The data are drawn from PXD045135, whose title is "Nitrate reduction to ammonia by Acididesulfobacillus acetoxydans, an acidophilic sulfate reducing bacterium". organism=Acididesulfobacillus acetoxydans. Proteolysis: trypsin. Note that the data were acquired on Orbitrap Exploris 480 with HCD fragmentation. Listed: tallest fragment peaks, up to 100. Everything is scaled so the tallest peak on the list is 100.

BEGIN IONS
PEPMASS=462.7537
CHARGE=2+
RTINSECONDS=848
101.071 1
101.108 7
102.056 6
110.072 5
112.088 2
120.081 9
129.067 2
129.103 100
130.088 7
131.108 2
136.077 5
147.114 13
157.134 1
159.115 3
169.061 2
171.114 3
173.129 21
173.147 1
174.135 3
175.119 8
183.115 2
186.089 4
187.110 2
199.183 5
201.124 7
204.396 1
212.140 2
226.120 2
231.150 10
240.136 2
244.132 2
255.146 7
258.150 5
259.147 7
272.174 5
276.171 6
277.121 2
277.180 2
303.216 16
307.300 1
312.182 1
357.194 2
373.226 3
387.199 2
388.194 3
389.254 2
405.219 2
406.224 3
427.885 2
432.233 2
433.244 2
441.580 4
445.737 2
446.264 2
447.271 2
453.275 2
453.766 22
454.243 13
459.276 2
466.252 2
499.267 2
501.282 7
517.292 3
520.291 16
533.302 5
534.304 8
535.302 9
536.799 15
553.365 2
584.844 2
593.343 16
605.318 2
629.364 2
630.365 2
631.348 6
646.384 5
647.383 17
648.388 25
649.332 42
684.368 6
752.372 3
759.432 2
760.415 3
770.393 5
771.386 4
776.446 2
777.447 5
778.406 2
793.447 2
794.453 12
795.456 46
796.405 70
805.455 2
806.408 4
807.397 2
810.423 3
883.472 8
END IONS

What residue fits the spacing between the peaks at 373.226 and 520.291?
Gap of 147.065 observed, consistent with residue mass 147.068 for phenylalanine (F).

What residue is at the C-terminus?
That is arginine (R).

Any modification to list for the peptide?
None.

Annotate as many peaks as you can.
ion	m/z
y1 +R	175.119
y2 +P	272.174
y3 +T	373.226
y4 +F	520.291
y5 +E	649.332
y6 +F	796.405
b2 +KF	276.171
b3 +E	405.219
y2-NH3	255.146
y6-H2O	778.406
b2-NH3	259.147
b3-H2O	387.199
b3-NH3	388.194
a1	101.108
precursor-NH3++	454.243
E immonium	102.056
R-NH3 immonium	112.088
F immonium	120.081

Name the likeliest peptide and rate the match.
KFEFTPR, 99%

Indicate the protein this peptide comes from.
Serine--tRNA ligase (serS, A0A8S0W1T1), residues 131 to 137.